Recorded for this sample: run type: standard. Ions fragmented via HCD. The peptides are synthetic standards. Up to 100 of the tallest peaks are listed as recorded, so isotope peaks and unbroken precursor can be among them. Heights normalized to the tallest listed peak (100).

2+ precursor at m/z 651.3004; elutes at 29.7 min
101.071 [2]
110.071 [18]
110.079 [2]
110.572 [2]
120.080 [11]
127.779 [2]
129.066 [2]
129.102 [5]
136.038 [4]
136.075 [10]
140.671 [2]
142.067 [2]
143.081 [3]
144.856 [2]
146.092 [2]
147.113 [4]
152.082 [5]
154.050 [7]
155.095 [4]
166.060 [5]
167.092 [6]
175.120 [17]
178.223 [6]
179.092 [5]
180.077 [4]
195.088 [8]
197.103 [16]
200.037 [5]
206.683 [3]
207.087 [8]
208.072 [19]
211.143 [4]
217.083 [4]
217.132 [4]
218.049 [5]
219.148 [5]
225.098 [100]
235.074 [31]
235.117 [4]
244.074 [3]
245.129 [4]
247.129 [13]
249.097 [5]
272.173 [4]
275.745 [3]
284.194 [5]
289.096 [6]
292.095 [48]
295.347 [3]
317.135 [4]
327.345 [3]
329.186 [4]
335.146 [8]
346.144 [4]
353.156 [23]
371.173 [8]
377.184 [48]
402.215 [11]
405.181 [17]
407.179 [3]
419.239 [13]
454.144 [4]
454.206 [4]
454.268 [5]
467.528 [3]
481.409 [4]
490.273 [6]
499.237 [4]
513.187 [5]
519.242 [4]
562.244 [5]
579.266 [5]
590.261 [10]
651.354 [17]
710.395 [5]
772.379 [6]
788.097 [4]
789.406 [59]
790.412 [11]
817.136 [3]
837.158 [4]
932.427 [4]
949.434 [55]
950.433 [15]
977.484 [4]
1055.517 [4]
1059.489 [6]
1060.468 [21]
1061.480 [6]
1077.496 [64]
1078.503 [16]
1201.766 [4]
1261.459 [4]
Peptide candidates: {"SHQC[Carbamidomethyl]PLC[Carbamidomethyl]PFR": "99%"}
Mods: carbamidomethylation on C4 and carbamidomethylation on C7
Formula: C55H84N18O15S2
Theoretical neutral mass: 1300.5805 Da
Precursor mass error: +4.4 ppm
Intensity explained: 54%
Assignments: Imm-Q = 101.071, Imm-H = 110.071, Imm-F = 120.080, y1 = 175.120, a2 = 197.103, b2-H2O = 207.087, int PL = 211.143, int PF-CO = 217.132, b2 = 225.098, int PF = 245.129, int QC[Carbamidomethyl] = 289.096, b3-H2O = 335.146, b3 = 353.156, int C[Carbamidomethyl]PL = 371.173, y3-NH3 = 402.215, y3 = 419.239, b4 = 513.187, y4-NH3 = 562.244, y4 = 579.266, y6-NH3 = 772.379, y6 = 789.406, y6 iso1 = 790.412, y7 = 949.434, y7 iso1 = 950.433, y8-NH3 = 1060.468, y8-NH3 iso1 = 1061.480, y8 = 1077.496, y8 iso1 = 1078.503